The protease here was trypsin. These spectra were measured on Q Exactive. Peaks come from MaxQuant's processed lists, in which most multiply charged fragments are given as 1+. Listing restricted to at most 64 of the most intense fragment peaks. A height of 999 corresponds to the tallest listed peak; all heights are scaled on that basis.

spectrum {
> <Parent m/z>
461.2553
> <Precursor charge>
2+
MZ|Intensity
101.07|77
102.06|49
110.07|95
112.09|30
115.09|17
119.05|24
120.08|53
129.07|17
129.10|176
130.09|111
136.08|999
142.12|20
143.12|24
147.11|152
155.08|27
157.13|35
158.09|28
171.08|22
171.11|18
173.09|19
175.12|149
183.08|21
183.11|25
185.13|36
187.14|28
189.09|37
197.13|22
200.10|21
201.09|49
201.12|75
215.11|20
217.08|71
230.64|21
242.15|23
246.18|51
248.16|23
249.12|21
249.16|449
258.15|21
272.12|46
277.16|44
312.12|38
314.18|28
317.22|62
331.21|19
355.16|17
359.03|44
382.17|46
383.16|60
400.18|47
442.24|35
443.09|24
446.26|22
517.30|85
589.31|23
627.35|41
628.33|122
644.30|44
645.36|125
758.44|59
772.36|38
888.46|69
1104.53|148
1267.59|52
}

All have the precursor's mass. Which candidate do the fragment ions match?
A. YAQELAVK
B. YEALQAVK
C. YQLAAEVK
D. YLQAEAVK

D, namely YLQAEAVK. The b and y ion matches total 4 for A, 4 for B, 5 for C and 8 for D.

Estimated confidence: 0.99
Assigned peaks:
m/z 147.11: y1
m/z 246.18: y2
m/z 317.22: y3
m/z 446.26: y4
m/z 517.30: y5
m/z 645.36: y6
m/z 758.44: y7
m/z 277.16: b2
m/z 129.10: y1-H2O
m/z 130.09: y1-NH3
m/z 627.35: y6-H2O
m/z 628.33: y6-NH3
m/z 314.18: y6-H2O++
m/z 249.16: a2
m/z 143.12: AV-CO internal
m/z 171.11: AV internal
m/z 173.09: AE-CO internal
m/z 183.08: AE-H2O internal
m/z 200.10: QA internal
m/z 201.09: AE internal
m/z 242.15: LQ internal
m/z 272.12: AEA internal
m/z 400.18: QAEA internal
m/z 101.07: immonium Q
m/z 102.06: immonium E
m/z 136.08: immonium Y